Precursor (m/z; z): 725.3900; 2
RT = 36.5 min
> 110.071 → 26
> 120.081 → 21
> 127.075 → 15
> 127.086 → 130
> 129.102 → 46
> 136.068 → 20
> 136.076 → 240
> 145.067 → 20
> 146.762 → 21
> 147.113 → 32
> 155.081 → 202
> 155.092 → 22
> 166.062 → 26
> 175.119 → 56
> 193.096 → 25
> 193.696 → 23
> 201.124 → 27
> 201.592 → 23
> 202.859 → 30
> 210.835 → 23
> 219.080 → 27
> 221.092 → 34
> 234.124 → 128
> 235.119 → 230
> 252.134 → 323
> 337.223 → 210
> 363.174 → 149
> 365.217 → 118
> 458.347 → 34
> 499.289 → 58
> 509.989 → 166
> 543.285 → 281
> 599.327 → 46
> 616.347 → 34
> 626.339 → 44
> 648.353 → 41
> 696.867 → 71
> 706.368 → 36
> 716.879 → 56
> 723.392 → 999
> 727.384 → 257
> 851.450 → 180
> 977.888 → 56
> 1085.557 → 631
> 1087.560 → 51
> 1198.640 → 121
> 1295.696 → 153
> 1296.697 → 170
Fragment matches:
175.119: y1 +R
626.339: y5
723.392: y6 +P
851.450: y7 +Q
1085.557: y9 +PH
543.285: y9++
1198.640: y10 +L
1295.696: y11 +P
648.353: y11++
155.081: b2 +GP
252.134: b3 +P
365.217: b4 +L
599.327: b6 +PH
727.384: b7 +Q
706.368: y6-NH3
234.124: b3-H2O
127.086: a2
337.223: a4
716.879: prec-NH3++
235.119: PH internal
363.174: PHQ internal
110.071: H immonium
1296.697: y11 isotope
Assignment: GPPLPHQPPPAWR
Conf.: high
PTMs: none
Precursor mass error: -1.6 ppm
Intensity explained: 80%
Source protein: SH2 domain-containing protein 2A (SH2D2A, Q9NP31)
Residues: 351-363
Species: Homo sapiens

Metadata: Organism of origin: Homo sapiens. Note that fragmentation was by HCD.